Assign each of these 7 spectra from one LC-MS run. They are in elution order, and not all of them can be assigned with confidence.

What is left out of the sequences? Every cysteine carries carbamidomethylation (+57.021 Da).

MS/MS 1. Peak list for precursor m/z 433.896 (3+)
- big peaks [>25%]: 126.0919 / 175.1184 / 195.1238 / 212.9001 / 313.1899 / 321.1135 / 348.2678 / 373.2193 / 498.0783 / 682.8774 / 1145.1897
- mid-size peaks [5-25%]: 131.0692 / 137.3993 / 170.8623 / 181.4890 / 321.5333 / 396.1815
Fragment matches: no assignments
Sequence: none found
Precursor neutral mass: 1298.666 Da

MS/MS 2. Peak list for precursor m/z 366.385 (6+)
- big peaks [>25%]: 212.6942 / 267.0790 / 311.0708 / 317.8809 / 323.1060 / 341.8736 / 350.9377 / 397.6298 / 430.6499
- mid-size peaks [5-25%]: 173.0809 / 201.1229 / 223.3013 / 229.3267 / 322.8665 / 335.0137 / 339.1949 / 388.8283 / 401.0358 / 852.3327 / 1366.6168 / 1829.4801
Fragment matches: no assignments
Sequence: unidentified
Precursor neutral mass: 2192.266 Da

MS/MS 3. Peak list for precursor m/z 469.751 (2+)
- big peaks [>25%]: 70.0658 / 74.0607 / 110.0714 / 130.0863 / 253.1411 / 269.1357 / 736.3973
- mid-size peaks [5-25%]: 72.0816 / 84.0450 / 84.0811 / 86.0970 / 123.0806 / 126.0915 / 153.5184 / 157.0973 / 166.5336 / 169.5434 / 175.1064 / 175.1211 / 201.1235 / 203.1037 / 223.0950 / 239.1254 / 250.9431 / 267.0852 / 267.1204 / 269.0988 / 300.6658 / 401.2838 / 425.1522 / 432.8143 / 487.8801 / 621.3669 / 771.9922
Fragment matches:
* 175.1211 = y1 +R
* 401.2838 = y3 +LL
* 621.3669 = y5 +GY
* 736.3973 = y6 +D
* 203.1037 = b2 +TT
* 74.0607 = a1
* 175.1064 = a2
* 86.0970 = imm. L/I
Sequence: TTDGYLLR
How sure: 0.60
Precursor neutral mass: 937.487 Da

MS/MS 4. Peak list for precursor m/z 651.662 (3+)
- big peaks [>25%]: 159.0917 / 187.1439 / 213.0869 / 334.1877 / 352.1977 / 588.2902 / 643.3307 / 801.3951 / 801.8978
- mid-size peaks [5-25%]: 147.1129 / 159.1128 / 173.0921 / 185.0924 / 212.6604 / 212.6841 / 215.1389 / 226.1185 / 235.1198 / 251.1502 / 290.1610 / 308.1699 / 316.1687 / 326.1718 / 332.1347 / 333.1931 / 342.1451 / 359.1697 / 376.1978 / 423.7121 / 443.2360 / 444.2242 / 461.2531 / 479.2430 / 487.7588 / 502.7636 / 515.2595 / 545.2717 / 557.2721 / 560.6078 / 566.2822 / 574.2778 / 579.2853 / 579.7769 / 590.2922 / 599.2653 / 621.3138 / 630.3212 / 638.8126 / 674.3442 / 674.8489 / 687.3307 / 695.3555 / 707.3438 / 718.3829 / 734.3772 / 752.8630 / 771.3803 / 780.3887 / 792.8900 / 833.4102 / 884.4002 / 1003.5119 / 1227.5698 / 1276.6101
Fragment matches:
* 147.1129 = y1 +K
* 333.1931 = y2 +W
* 461.2531 = y3 +Q
* 590.2922 = y4 +E
* 718.3829 = y5 +K
* 833.4102 = y6 +D
* 1003.5119 = y7 +K[Acetyl]
* 1276.6101 = y10 +GTD
* 638.8126 = y10(2+)
* 695.3555 = y11(2+) +L
* 752.8630 = y12(2+) +D
* 801.3951 = y13(2+) +P
* 215.1389 = b2 +TL
* 352.1977 = b3 +H
* 734.3772 = b7
* 316.1687 = y2-17
* 444.2242 = y3-17
* 792.8900 = y13-17(2+)
* 334.1877 = b3-18
* 801.8978 = b14-18(2+)
* 187.1439 = a2
* 185.0924 = int PD-28
* 213.0869 = int PD
* 235.1198 = int HP
* 251.1502 = int LH
* 326.1718 = int PDL
* 599.2653 = int PDLGTD
* 159.0917 = imm. W
Sequence: TLHPDLGTDK[Acetyl]DKEQWK
How sure: 0.99
Share of listed intensity explained: 55%
Protein's organism: Homo sapiens
Precursor neutral mass: 1951.964 Da

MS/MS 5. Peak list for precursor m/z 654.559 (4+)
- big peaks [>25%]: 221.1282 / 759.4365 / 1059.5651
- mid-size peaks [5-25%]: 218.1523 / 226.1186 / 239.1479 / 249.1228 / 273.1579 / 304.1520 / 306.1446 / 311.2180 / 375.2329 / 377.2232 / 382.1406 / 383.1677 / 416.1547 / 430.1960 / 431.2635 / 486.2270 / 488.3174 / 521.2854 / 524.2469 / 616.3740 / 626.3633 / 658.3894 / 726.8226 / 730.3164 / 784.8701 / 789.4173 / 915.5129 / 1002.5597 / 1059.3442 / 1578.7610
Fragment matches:
* 375.2329 = y3 +SLR
* 488.3174 = y4 +L
* 616.3740 = y5 +Q
* 377.2232 = y6(2+) +H
* 784.8701 = y13(2+)
* 430.1960 = b4
* 730.3164 = b6 +YH
* 524.2469 = b8(2+) +FK[Acetyl]
* 726.8226 = y12-17(2+)
* 416.1547 = int DYH
Sequence: ADKDYHFK[Acetyl]VDNDENEHQLSLR
How sure: 0.85
Share of listed intensity explained: 22%
Protein's organism: Homo sapiens
Precursor neutral mass: 2614.207 Da

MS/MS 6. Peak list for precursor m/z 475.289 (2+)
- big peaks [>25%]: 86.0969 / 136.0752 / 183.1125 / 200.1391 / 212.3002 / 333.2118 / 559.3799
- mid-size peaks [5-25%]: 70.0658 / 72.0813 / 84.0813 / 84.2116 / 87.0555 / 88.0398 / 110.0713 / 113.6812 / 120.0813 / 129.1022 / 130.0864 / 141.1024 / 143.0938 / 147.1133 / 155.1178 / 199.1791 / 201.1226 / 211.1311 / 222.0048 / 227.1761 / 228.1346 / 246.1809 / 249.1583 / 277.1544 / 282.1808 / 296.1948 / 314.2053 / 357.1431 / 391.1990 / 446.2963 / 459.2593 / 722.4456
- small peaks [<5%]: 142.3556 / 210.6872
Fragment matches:
* 147.1133 = y1 +K
* 246.1809 = y2 +V
* 333.2118 = y3 +S
* 446.2963 = y4 +I
* 559.3799 = y5 +I
* 722.4456 = y6 +Y
* 228.1346 = b2 +NL
* 391.1990 = b3 +Y
* 129.1022 = y1-18
* 130.0864 = y1-17
* 87.0555 = a1
* 200.1391 = a2
* 183.1125 = int IS-18
* 199.1791 = int II-28
* 201.1226 = int IS
* 227.1761 = int II
* 249.1583 = int LY-28
* 277.1544 = int LY
* 296.1948 = int IIS-18
* 314.2053 = int IIS
* 72.0813 = imm. V
* 84.0813 = imm. K-17
* 86.0969 = imm. L/I
* 136.0752 = imm. Y
Sequence: NLYIISVK
How sure: 0.95
Share of listed intensity explained: 76%
Protein's organism: Homo sapiens
Precursor neutral mass: 948.563 Da

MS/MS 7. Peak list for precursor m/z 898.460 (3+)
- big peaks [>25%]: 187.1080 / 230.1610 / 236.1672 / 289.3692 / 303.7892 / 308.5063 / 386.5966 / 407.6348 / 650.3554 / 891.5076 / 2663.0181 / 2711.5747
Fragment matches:
* 650.3554 = y6
* 891.5076 = y9 +GLA
* 187.1080 = b2 +VS
Sequence: VSGYLNLAADLAHNFTDGLAIGASFR
How sure: 0.60
Precursor neutral mass: 2692.358 Da

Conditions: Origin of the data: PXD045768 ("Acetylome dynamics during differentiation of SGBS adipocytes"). The sample analysed here came from Homo sapiens. Experimental condition: strain: SGBS; material: differentiating adipocytes (cells); treatment: adipogenic differentiation; extract: acetyl-lysine immunoaffinity enriched peptides. The protein sample was treated with trypsin for digestion. Spectra were acquired on Q Exactive HF.